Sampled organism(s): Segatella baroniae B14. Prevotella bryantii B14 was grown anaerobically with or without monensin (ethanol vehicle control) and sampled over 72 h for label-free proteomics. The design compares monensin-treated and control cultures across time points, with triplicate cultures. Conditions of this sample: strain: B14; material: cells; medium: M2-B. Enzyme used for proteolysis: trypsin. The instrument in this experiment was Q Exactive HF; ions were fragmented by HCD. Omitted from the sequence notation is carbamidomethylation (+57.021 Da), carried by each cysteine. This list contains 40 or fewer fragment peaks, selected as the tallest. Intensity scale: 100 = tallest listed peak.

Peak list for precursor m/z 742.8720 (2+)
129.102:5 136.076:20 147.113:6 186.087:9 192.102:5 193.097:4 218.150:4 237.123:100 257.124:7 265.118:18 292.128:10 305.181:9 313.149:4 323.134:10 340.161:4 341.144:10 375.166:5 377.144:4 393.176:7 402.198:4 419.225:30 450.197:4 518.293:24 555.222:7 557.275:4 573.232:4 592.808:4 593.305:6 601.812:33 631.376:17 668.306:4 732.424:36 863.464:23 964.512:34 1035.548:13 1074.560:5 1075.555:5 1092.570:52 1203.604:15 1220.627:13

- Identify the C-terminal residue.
  Lysine (K).

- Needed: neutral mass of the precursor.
  1483.729 Da, which is the difference m/z − 1.00728 multiplied by 2.

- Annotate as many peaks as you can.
  129.102 y1-H2O, 136.076 Y immonium, 147.113 y1, 186.087 int(QG), 218.150 y2, 237.123 a2, 257.124 int(QGA), 265.118 b2, 292.128 int(YQ), 305.181 y3, 375.166 b3-H2O, 393.176 b3, 402.198 y4-NH3, 419.225 y4, 450.197 b4, 518.293 y5, 601.812 y12-H2O²⁺, 631.376 y6, 732.424 y7, 863.464 y8, 964.512 y9, 1035.548 y10, 1074.560 y11-H2O, 1075.555 y11-H2O isotope, 1092.570 y11, 1203.604 y12-NH3, 1220.627 y12

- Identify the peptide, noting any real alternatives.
  TYQGATMTLVNSAK
Assignment confidence: 0.99